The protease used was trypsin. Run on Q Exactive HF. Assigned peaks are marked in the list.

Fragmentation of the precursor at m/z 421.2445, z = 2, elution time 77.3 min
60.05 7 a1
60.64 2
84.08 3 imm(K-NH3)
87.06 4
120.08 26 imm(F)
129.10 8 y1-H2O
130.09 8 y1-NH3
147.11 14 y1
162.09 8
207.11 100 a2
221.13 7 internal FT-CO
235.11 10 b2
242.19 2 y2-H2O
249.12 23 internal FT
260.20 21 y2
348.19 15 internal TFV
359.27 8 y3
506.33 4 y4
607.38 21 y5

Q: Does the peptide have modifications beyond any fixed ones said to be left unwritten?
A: The answer is no.

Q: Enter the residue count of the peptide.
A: 7 residues long.

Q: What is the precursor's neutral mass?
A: With 1.00728 as the proton mass, (m/z − 1.00728) × 2 = 840.474 Da.

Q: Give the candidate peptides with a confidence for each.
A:
1) SFTFVLK, probability 0.99

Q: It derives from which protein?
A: 50S ribosomal protein L11 (rplK, A0ACD4B4N3, Microbacterium maritypicum), residues 67 to 73.

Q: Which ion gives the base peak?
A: m/z 207.11 corresponds to a2, i.e. the first 2 residues (SF), charge 1+, minus CO.

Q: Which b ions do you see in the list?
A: b2.

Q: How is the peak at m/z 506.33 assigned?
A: m/z 506.33 is due to y4, that is, the last 4 residues (FVLK), charge 1+.